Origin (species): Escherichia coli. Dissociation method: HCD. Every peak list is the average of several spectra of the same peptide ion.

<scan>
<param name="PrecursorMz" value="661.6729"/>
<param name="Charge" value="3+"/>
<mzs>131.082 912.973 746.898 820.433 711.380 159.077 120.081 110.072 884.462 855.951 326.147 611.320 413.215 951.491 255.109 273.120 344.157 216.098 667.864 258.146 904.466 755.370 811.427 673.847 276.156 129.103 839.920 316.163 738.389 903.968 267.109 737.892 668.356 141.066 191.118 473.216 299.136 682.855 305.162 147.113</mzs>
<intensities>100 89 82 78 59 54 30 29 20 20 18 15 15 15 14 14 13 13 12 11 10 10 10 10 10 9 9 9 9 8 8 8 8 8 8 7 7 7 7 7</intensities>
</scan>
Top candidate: SAGGAFASINRPVSGPTHEK
Match probability: 99%
PTMs: none
Formula: C85H135N27O28
Cleavages seen: 13 of 19
Order not fixed by the main ion series: S1-A2, I9-R11, P12-V13, S14-G15, P16-T17
Peak labels: 147.113 (y(1)); 276.156 (y(2)); 413.215 (y(3)); 611.320 (y(5)); 755.370 (y(7)); 951.491 (y(9)); 667.864 (y(12)^2); 711.380 (y(13)^2); 746.898 (y(14)^2); 820.433 (y(15)^2); 855.951 (y(16)^2); 884.462 (y(17)^2); 912.973 (y(18)^2); 159.077 (b(2)); 216.098 (b(3)); 273.120 (b(4)); 344.157 (b(5)); 129.103 (y(1)-H2O); 258.146 (y(2)-H2O); 737.892 (y(14)-H2O^2); 738.389 (y(14)-NH3^2); 811.427 (y(15)-H2O^2); 903.968 (y(18)-H2O^2); 904.466 (y(18)-NH3^2); 141.066 (b(2)-H2O); 255.109 (b(4)-H2O); 326.147 (b(5)-H2O); 473.216 (b(6)-H2O); 131.082 (a(2)); 316.163 (a(5)); 267.109 (internal HE); 110.072 (imm. H); 120.081 (imm. F); 668.356 (y(12)^2 iso1)